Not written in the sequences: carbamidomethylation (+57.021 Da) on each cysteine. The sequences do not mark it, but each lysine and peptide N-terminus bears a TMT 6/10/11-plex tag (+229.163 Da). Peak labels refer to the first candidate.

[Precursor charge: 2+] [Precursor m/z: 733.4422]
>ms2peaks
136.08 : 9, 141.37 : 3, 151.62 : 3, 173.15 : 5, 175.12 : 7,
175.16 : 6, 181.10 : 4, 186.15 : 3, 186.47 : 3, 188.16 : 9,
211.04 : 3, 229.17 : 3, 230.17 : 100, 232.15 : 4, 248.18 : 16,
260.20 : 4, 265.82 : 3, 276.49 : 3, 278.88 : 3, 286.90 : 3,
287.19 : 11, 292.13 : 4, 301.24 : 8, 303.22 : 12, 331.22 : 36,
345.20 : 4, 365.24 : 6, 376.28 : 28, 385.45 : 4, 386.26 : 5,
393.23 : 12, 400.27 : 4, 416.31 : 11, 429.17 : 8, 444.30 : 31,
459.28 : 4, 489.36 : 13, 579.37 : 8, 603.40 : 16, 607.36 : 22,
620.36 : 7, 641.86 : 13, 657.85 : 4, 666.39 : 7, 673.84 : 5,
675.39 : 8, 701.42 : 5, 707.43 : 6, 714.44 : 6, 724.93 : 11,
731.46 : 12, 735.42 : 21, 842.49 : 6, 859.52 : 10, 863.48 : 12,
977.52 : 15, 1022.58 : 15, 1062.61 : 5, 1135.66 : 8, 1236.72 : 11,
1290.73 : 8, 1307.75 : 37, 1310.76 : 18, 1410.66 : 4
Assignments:
230.17,cleaved tag
331.22,b(1)
444.30,b(2)
376.28,y(1)
607.36,b(3)
735.42,b(4)
603.40,y(3)
1022.58,y(6)
977.52,b(6)
489.36,y(2)
863.48,b(5)
303.22,a(1)
731.46,y(4)
724.93,parent-NH3++
416.31,a(2)
859.52,y(5)
136.08,Imm-Y
1135.66,y(7)
579.37,a(3)
842.49,y(5)-NH3
707.43,a(4)
714.44,y(4)-NH3
292.13,internal YQ
Sequences that fit: {"TLYQQNLK": "firm, 99%"}
Modified residues: only the fixed ones; Calculated monoisotopic mass: 1464.8706 Da; Precursor error: -0.5 ppm; Share of listed intensity explained: 59%; Termini: one end was not made by the enzyme; Order taken from the database: none

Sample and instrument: Protease for the digest: trypsin. Data acquired on Orbitrap Fusion Lumos.